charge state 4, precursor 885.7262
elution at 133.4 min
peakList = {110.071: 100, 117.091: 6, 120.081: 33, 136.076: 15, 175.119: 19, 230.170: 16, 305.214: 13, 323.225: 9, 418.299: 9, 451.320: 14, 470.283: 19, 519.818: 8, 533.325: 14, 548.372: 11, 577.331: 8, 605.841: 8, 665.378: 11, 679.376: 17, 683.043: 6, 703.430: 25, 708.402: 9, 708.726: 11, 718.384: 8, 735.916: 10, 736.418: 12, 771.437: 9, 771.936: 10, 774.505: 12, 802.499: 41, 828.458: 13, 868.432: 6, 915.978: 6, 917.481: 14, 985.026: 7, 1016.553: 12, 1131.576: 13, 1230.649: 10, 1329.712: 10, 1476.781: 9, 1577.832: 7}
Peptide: (+304.21)-IDLGVHVDGFIANVAHTFVVDVAQGTQVTGR
Estimated confidence: very high, 99%
Modified residues: a TMTpro tag on the N-terminus
Formula: C152[13C]7H252N42[15N]2O47
Theoretical neutral mass: 3538.8857 Da
Error: -2.8 ppm
Share of listed intensity explained: 78%
Bond coverage: 21 of 30
Species: Homo sapiens
Neutral mass: 3538.876 Da
Order not fixed by the main ion series: L3-G4, V14-H16, A23-Q24, G25-G30
Fragment matches: 175.119 y1, 718.384 y7, 917.481 y9, 1016.553 y10, 1131.576 y11, 1230.649 y12, 1329.712 y13, 1476.781 y14, 1577.832 y15, 418.299 b1, 533.325 b2, 703.430 b4, 802.499 b5, 470.283 b6^2, 519.818 b7^2, 577.331 b8^2, 605.841 b9^2, 679.376 b10^2, 735.916 b11^2, 771.437 b12^2, 828.458 b13^2, 774.505 a5, 110.071 imm. H, 120.081 imm. F, 305.214 intact tag, 736.418 b11^2 isotope, 771.936 b12^2 isotope

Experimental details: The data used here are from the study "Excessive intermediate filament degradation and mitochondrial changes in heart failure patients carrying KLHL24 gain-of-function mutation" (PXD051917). The sample originates from Homo sapiens. Protein cleavage by trypsin. Mass spectrometer: Orbitrap Exploris 480. Fragmentation method: HCD.